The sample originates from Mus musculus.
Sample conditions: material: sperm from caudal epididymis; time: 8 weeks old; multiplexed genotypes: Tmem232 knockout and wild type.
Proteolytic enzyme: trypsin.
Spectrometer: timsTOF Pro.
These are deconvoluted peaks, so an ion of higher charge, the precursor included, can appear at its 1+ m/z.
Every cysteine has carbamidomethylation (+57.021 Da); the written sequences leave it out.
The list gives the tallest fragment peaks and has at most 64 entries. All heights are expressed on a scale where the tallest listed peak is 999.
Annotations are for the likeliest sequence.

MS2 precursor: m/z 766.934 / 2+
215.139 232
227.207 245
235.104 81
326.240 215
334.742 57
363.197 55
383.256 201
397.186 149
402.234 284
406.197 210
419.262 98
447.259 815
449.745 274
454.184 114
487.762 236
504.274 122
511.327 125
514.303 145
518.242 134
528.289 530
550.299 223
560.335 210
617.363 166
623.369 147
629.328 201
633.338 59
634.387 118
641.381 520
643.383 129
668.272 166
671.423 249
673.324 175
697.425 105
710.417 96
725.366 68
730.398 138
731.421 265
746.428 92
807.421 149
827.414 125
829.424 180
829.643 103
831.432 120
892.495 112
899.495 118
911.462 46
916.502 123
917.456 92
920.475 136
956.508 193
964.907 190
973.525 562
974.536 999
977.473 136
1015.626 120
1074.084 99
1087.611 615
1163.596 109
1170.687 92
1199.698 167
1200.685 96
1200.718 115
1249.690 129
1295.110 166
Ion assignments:
- 528.289: y4
- 641.381: y5 +L
- 916.502: y7 +QF
- 973.525: y8 +G
- 1199.698: y10 +LL
- 731.421: y12(2+) +YV
- 235.104: b2 +AY
- 447.259: b4 +VL
- 560.335: b5 +L
- 617.363: b6 +G
- 892.495: b8 +QF
- 1249.690: b11 +LLM
- 899.495: y7-NH3
- 956.508: y8-NH3
- 419.262: a4
- 326.240: internal VLL
Candidates:
1) AYVLLGQFLLMHK, probability 0.99
Modifications: none; Chemical formula: C74H117N17O16S; Calculated mass: 1531.8585 Da; Intensity explained: 34%; Source protein: Barrier-to-autointegration factor-like protein (Banf2, Q8BVR0); Order taken from the database: Q7-F8, L10-M11, H12-K13